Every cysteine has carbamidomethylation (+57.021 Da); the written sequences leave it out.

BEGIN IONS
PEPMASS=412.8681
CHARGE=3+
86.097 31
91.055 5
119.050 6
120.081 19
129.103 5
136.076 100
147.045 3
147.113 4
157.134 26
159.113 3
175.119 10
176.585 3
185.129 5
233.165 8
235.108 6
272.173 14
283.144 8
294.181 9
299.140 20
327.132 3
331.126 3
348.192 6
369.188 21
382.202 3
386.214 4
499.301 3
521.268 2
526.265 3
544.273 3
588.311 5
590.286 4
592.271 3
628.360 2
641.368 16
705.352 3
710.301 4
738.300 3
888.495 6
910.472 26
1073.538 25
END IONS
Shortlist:
1. YYFIEINPR with a sodium ion in place of a proton (+21.982 Da); the site is not settled - 90%
Protein: Pyruvate carboxylase (SMACR_05967, A0A8S8ZUM7)
Position in protein: 307-315
Protein's organism: Sordaria macrospora
Peak assignments:
86.097 L/I immonium
120.081 F immonium
136.076 Y immonium
175.119 y1
272.173 y2
299.140 a2
327.132 b2
369.188 y3-17
382.202 y6^2+
386.214 y3
499.301 y4
738.300 b5
910.472 y7
1073.538 y8

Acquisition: The sample analysed here came from Sordaria macrospora. Protease for the digest: trypsin. Acquisition instrument: Q Exactive HF. Fragment m/z values are singly charged equivalents where a charge could be assigned, and as recorded otherwise.